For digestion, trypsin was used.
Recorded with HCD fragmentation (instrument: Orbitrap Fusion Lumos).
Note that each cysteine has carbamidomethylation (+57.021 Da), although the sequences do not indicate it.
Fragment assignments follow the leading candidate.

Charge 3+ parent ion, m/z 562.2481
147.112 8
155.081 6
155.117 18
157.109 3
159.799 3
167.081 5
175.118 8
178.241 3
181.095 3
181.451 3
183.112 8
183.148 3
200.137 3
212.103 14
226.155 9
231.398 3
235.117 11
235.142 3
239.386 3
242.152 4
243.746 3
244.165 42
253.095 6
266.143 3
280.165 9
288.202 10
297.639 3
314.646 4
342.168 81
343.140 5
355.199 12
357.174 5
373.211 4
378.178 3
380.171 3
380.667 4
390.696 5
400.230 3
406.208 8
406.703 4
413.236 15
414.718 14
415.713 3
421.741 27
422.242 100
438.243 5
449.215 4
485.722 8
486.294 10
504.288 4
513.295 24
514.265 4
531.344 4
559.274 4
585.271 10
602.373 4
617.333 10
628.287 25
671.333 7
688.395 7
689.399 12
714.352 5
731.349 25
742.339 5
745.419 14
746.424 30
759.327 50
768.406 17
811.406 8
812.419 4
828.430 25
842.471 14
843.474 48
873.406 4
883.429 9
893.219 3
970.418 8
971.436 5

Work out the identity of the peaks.
759.327 b7-98
244.165 y2
628.287 b6-98
828.430 y7
414.718 y7^2
355.199 y3-18
486.294 y4
617.333 y5
585.271 PNMLE internal
226.155 y2-18
970.418 b9-98
406.208 y7-17^2
811.406 y7-17
147.112 y1
485.722 b9-98^2
714.352 y6-17
373.211 y3
559.274 b5
314.646 b6-98^2
380.171 b7-98^2

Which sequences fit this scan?
MDRGVS[Phospho]MPNMLEPK [0.99]

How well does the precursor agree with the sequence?
The calculated m/z is 562.2467, so the error is +2.4 ppm.

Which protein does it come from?
Actin-binding LIM protein 1 (Ablim1, Q8K4G5), residues 784 to 797.